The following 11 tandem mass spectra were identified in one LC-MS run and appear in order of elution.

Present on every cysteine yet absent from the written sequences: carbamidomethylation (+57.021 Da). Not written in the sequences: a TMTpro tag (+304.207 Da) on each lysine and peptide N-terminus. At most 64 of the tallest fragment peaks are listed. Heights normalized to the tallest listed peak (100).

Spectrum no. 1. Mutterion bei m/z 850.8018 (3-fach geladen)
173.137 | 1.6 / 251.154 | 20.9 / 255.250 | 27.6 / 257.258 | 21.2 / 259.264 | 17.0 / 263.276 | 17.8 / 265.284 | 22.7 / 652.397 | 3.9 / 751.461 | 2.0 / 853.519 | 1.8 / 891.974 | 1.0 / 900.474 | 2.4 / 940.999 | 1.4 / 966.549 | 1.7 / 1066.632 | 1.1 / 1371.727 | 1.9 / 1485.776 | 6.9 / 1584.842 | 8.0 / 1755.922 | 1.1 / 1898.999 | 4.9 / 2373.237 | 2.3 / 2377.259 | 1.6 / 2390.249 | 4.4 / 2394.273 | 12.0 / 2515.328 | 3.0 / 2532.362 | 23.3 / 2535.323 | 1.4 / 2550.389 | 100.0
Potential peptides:
* KCVSCQNVNTVSNK, fairly high
Annotated peaks:
- y3, 652.397
- y4, 751.461
- b10^2, 900.474
- b11-18^2, 940.999
- y6, 966.549
- b6, 1371.727
- b7, 1485.776
- b8, 1584.842
- b11, 1898.999
- parent, 2550.389

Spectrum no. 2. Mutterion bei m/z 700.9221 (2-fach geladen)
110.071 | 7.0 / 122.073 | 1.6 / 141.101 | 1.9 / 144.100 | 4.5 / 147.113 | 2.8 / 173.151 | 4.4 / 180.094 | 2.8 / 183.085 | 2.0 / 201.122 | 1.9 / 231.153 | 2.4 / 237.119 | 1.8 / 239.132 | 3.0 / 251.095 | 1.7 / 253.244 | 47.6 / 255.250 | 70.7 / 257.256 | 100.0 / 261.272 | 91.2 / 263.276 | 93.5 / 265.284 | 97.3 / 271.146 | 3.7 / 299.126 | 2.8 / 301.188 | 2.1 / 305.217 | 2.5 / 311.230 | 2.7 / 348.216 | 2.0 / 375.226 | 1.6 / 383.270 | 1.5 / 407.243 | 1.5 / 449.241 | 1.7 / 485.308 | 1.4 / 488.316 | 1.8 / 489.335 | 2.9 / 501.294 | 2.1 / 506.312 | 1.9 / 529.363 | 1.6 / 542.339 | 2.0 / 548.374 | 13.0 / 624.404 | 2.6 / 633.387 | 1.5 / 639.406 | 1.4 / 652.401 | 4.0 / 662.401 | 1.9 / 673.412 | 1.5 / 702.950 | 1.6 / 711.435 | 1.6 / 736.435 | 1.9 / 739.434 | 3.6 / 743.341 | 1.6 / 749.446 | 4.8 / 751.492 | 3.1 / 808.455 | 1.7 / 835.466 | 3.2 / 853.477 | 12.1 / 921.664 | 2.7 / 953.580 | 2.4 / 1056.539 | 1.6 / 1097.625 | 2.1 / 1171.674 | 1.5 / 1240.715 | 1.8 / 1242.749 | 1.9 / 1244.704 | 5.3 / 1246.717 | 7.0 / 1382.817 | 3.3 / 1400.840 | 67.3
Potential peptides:
* ALYSNPK, fairly high
Annotated peaks:
- tag ion, 305.217
- y4^2, 375.226
- b2, 489.335
- y2, 548.374
- a3, 624.404
- b3, 652.401
- a4, 711.435
- b4, 739.434
- y4, 749.446
- b5-18, 835.466
- b5, 853.477
- parent, 1400.840

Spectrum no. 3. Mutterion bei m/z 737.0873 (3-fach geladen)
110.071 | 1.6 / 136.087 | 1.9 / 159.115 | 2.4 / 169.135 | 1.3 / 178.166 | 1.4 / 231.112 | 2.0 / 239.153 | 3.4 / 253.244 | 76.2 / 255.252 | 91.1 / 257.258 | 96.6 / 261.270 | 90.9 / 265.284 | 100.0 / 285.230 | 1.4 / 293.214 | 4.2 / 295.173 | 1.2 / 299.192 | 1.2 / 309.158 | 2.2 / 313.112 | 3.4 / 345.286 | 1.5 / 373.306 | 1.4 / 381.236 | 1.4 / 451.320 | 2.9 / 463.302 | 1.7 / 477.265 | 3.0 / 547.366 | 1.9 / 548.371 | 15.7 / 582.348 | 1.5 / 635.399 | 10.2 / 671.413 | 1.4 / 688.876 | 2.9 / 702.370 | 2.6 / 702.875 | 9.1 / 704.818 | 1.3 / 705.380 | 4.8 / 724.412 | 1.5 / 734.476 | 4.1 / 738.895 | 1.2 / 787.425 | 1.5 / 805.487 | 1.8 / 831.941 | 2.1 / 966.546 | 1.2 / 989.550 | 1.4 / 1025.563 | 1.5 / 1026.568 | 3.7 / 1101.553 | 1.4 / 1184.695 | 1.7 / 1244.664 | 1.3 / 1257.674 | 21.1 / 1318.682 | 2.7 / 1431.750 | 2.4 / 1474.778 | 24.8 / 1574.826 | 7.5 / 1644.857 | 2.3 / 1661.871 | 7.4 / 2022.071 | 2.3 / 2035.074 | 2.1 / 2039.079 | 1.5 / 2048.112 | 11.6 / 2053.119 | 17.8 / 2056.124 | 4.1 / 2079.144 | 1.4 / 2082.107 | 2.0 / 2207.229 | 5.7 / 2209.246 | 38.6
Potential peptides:
* KSTGCDFAVSPK, fairly high
Annotated peaks:
- y1, 451.320
- b3^2, 463.302
- y2, 548.371
- y3, 635.399
- b7^2, 702.875
- y4, 734.476
- b6, 1257.674
- b10-17, 1644.857
- b10, 1661.871
- parent, 2209.246

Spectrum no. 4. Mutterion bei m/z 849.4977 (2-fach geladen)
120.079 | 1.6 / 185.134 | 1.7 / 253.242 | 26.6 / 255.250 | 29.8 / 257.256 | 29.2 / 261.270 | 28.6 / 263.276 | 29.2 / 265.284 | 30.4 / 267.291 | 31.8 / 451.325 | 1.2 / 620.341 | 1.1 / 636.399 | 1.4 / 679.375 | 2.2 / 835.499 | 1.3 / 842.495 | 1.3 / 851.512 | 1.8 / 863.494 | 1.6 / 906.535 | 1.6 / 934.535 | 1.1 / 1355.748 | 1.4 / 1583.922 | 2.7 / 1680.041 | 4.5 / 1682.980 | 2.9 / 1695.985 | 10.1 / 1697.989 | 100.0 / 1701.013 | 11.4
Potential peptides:
* CTLLAAQANK, fairly high
Annotated peaks:
- y1, 451.325
- y3, 636.399
- b3, 679.375
- y5, 835.499
- b5, 863.494
- y6, 906.535
- b6, 934.535
- parent, 1697.989

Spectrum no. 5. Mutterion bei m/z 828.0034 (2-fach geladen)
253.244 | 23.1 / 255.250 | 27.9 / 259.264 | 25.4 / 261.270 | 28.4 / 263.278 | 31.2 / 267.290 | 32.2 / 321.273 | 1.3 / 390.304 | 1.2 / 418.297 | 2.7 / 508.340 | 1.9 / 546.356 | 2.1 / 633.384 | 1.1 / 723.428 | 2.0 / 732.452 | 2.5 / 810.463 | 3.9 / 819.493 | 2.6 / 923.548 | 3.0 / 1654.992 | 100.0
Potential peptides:
* IQSVLSSQGK, fairly high
Annotated peaks:
- a1, 390.304
- b1, 418.297
- y2, 508.340
- b2, 546.356
- b3, 633.384
- y4, 723.428
- b4, 732.452
- y5, 810.463
- parent-17^2, 819.493
- y6, 923.548
- parent, 1654.992

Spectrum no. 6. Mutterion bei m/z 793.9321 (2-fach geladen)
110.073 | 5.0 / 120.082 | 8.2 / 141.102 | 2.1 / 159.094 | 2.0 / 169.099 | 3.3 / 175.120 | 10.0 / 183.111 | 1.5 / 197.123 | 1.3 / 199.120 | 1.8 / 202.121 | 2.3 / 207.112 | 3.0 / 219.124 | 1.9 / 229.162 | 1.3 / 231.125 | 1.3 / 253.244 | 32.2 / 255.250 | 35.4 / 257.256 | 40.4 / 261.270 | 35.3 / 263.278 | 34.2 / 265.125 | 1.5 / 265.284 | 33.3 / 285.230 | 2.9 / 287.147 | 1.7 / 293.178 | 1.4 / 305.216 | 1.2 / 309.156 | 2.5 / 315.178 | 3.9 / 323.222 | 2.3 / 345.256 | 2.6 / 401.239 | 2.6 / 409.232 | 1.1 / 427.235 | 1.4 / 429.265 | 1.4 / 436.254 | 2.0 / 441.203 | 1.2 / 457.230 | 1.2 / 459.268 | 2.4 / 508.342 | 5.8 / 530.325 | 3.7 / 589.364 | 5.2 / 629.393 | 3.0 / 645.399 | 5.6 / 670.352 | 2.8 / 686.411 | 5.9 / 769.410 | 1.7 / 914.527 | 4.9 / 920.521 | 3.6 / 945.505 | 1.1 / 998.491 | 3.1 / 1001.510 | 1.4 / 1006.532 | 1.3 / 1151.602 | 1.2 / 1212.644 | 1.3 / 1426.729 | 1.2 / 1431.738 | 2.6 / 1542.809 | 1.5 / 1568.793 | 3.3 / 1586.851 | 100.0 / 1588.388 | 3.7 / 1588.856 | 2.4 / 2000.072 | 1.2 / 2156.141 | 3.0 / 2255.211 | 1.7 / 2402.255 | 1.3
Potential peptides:
* MSFVNDLTVTR, fairly high
Annotated peaks:
- imm. F, 120.082
- y1, 175.120
- tag ion, 305.216
- b1, 436.254
- y5, 589.364
- b3, 670.352
- b6, 998.491
- y10, 1151.602
- parent, 1586.851

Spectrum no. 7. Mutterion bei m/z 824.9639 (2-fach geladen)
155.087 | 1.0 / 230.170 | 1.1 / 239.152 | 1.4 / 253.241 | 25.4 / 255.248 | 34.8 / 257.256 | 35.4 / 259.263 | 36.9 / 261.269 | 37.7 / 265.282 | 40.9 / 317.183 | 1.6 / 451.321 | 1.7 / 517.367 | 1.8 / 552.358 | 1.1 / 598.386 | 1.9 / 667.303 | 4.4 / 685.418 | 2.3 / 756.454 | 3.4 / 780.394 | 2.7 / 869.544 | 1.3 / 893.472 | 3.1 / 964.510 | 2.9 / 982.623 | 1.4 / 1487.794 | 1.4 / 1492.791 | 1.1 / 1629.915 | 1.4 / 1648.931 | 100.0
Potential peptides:
* SCDLLASFK, fairly high
Annotated peaks:
- y1, 451.321
- y2, 598.386
- b3, 667.303
- y3, 685.418
- y4, 756.454
- b4, 780.394
- y5, 869.544
- b5, 893.472
- b6, 964.510
- y6, 982.623
- parent, 1648.931

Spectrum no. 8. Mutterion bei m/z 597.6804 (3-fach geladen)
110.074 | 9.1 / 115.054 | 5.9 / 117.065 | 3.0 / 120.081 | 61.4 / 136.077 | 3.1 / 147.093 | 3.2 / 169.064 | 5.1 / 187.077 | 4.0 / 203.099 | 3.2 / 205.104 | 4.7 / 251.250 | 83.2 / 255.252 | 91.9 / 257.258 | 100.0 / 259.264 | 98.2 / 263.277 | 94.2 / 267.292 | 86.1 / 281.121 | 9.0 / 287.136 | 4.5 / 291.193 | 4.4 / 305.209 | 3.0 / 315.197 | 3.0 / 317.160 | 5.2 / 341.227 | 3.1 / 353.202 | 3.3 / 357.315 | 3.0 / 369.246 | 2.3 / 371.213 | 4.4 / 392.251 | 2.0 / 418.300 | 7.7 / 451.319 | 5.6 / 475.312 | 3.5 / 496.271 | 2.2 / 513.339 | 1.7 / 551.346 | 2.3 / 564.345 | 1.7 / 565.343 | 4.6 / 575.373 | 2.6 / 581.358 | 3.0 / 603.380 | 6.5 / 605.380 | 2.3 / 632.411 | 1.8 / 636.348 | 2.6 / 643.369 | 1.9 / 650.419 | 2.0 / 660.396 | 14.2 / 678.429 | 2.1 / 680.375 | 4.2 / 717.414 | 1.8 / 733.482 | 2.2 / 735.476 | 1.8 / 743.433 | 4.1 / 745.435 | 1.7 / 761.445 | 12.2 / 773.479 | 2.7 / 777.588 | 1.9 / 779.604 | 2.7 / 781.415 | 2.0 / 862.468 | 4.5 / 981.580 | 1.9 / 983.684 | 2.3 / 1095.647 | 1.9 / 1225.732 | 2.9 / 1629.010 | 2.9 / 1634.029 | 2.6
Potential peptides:
* IGQGTFGEVFK, fairly high
Annotated peaks:
- imm. F, 120.081
- b1, 418.300
- y1, 451.319
- b2, 475.312
- a3, 575.373
- y2-17, 581.358
- b3, 603.380
- b4-17, 643.369
- b4, 660.396
- b5-18, 743.433
- b5, 761.445

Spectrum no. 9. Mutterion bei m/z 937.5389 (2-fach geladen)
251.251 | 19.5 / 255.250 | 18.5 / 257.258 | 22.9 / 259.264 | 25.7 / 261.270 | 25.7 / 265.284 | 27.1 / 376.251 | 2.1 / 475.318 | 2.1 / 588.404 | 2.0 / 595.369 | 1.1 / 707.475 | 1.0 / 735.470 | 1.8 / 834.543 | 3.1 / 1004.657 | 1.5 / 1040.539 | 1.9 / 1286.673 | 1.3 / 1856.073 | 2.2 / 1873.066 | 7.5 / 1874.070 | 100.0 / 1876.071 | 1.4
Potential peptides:
* AVLFVGLCDSGK, fairly high
Annotated peaks:
- b1, 376.251
- b2, 475.318
- b3, 588.404
- y3, 595.369
- a4, 707.475
- b4, 735.470
- b5, 834.543
- b7, 1004.657
- y7, 1040.539
- y9, 1286.673
- parent, 1874.070

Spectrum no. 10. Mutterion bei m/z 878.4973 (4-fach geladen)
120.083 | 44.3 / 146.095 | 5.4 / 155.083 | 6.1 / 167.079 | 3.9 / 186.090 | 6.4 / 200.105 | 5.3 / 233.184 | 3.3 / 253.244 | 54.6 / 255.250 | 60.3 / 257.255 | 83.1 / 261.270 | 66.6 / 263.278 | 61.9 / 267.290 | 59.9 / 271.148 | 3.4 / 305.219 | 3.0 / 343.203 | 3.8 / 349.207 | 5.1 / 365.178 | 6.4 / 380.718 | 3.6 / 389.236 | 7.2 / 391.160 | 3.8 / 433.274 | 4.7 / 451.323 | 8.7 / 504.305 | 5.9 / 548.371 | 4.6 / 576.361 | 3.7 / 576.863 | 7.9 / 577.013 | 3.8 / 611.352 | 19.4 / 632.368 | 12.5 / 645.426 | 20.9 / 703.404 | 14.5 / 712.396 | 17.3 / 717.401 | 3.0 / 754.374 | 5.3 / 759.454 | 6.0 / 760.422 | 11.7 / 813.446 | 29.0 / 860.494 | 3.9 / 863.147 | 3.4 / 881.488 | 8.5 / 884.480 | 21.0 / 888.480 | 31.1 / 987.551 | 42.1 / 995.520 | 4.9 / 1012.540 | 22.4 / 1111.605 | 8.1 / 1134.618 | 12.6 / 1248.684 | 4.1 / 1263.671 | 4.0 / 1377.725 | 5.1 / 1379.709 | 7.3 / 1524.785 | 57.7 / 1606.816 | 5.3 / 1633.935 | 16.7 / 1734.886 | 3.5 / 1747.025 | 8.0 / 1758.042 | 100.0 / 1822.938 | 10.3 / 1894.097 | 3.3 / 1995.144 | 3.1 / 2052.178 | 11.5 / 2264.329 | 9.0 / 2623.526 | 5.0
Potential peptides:
* GSASLKPPTADLFTGVLPNNYNPPK, fairly high
Annotated peaks:
- imm. F, 120.083
- y1, 451.323
- y2, 548.371
- b6^2, 576.863
- y3, 645.426
- y4, 759.454
- b11, 1633.935
- b12, 1747.025
- b13, 1894.097
- b14, 1995.144
- b15, 2052.178
- b17, 2264.329
Probably co-isolated: QAQAGQVFENFVQATTCK, charge 3, m/z 879.13; its peaks: y2 611.352, b3 632.368, b4 703.404, y3 712.396, y4 813.446, y5 884.480, b7 987.551, y6 1012.540, y7 1111.605, b8 1134.618, b9 1263.671, b11 1524.785, b14 1822.938

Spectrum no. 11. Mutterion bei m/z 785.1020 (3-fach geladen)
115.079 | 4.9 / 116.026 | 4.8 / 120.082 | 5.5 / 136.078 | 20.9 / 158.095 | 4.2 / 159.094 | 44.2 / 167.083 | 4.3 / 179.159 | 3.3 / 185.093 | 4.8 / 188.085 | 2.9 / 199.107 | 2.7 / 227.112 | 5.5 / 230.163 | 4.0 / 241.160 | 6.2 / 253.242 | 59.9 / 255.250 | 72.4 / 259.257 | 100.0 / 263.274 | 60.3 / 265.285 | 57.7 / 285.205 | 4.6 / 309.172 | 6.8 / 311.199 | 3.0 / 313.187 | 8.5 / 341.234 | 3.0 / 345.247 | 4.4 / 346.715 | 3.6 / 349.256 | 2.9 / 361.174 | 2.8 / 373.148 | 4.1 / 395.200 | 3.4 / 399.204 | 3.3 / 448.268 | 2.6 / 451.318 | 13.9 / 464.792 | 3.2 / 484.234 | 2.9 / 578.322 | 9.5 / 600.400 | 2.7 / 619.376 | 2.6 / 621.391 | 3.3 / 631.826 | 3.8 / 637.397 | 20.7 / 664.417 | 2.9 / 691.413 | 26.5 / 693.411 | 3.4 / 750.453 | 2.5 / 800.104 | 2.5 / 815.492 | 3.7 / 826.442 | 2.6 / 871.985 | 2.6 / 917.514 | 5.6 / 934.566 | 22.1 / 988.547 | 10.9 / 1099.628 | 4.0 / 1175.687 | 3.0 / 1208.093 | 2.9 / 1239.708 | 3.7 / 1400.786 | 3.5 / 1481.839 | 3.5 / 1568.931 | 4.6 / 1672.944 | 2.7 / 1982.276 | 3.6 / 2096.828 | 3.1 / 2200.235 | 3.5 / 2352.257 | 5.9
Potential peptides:
* LCLPEAWSSAPSLWK, high
Annotated peaks:
- imm. W, 159.094
- y1, 451.318
- b2, 578.322
- y2, 637.397
- b3, 691.413
- b5, 917.514
- y5, 934.566
- b6, 988.547

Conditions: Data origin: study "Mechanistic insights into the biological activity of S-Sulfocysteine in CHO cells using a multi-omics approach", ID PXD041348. The specimen is from Cricetulus griseus. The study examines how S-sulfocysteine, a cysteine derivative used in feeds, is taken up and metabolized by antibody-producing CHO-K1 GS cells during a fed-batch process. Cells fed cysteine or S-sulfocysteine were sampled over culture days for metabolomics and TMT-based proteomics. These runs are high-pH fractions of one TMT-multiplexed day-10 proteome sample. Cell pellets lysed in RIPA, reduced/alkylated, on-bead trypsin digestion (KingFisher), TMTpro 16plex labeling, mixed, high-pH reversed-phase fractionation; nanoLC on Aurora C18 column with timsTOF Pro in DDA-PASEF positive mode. Sample details: run type: fraction series; strain: CHO-K1 GS; material: cells; extract: tryptic peptides, high pH reversed-phase fraction; fraction: fraction 4. Peptides were produced with trypsin as the protease. These spectra were measured on timsTOF Pro.